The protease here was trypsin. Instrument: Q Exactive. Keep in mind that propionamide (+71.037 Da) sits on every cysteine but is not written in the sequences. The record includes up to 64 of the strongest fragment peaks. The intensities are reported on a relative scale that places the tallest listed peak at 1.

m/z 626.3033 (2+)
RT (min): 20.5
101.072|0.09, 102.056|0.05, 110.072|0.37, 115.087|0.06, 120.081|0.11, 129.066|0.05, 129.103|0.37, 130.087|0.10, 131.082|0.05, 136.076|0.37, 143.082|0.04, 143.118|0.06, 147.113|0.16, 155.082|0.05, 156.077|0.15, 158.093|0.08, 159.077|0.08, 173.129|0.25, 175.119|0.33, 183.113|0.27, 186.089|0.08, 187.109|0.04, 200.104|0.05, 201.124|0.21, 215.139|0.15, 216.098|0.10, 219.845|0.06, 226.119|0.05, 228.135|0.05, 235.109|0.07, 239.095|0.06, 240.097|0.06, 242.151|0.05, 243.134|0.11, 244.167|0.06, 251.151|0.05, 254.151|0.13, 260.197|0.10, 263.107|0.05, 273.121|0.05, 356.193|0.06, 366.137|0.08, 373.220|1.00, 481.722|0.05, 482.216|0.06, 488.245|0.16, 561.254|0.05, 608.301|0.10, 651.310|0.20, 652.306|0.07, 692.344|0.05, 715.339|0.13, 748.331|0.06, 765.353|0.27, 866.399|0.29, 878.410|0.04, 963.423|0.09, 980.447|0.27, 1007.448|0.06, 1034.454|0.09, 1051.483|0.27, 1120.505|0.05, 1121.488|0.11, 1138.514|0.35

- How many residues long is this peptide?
  Residue count: 11.

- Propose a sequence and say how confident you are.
  ISANTNYDPTR, very high

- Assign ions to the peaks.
  131.082  int(SA-CO)
136.076  imm. Y
158.093  y1-NH3
159.077  int(SA)
173.129  a2
175.119  y1
183.113  b2-H2O
186.089  int(AN)
201.124  b2
216.098  int(NT)
244.167  a3
254.151  b3-H2O
273.121  int(SAN)
356.193  y3-NH3
373.220  y3
481.722  y8-H2O 2+
482.216  y8-NH3 2+
488.245  y4
651.310  y5
748.331  y6-NH3
765.353  y6
866.399  y7
963.423  y8-NH3
980.447  y8
1034.454  y9-NH3
1051.483  y9
1120.505  y10-H2O
1121.488  y10-NH3
1138.514  y10

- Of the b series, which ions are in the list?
  b2.

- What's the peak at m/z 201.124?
  The ion b2 accounts for m/z 201.124: the first 2 residues (IS), charge 1+.

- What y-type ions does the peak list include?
  y1, y3, y4, y5, y6, y7, y8, y9 and y10.